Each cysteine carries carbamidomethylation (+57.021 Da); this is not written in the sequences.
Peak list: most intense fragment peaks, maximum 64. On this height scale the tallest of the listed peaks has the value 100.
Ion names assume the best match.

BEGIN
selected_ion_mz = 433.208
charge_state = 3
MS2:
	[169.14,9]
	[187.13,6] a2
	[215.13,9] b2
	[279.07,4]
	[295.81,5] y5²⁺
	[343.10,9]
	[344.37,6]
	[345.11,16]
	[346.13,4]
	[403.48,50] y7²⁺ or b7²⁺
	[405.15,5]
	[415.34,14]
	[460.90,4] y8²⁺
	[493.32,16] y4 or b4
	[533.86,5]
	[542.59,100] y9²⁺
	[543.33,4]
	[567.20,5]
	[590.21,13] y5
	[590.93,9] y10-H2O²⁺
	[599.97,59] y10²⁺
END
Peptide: VDYDSKPVCSK
Estimated confidence: 99%
PTMs: only the fixed ones | Chemical formula: C55H88N14O20S | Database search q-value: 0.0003

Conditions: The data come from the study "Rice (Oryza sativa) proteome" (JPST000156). The material is from Oryza sativa. Sample details: material: undifferentiated cultured cells; extract: tryptic digest. Enzyme: trypsin. Instrument | LTQ Orbitrap. The fragment scans are low resolution (about ±0.5 m/z).